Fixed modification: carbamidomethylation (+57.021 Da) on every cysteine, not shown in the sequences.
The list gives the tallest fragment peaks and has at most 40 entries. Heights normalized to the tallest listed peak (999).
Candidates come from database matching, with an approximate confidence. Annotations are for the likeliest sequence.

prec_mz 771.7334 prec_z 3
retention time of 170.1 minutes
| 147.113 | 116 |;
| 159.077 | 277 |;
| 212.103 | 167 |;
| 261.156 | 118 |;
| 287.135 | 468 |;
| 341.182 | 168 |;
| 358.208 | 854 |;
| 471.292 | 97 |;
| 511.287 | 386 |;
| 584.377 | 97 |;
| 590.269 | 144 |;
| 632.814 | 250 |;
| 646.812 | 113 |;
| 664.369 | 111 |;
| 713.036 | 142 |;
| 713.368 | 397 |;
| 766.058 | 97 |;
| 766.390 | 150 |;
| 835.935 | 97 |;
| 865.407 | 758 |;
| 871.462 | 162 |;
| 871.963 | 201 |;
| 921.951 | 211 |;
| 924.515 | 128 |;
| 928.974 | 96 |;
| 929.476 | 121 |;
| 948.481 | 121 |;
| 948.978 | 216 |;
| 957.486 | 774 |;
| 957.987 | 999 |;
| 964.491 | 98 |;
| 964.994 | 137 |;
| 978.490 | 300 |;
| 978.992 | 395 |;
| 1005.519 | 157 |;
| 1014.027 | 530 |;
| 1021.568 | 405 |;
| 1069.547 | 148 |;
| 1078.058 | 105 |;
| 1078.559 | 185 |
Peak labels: none
Top hit: no peptide assigned

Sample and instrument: Enzyme: trypsin. Mass spectrometer Orbitrap Fusion, fragmentation HCD.